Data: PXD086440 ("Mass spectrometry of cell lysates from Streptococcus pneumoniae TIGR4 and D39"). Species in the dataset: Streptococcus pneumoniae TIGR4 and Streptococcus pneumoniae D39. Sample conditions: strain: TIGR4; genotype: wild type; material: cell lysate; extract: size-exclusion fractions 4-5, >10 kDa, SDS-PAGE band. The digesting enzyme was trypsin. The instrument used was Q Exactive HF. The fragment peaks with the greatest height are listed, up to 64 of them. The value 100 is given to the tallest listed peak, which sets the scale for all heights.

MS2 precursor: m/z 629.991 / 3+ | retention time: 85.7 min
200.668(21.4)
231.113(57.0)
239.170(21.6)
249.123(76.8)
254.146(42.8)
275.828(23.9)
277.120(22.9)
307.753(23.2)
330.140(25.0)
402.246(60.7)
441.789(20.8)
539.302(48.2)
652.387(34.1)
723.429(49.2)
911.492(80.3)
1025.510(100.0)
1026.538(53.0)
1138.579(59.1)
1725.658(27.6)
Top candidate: EFAMGTILNGMALHGGLR
Reliability: 90%
Theoretical neutral mass: 1886.9495 Da
Bonds covered: 6 of 17
Order taken from the database: E1-F2, A3-N9, G10-M11, G15-R18
Peaks accounted for: [(402.246, "y4"), (539.302, "y5"), (652.387, "y6"), (723.429, "y7"), (911.492, "y9"), (277.120, "b2"), (330.140, "b3-H2O"), (249.123, "a2")]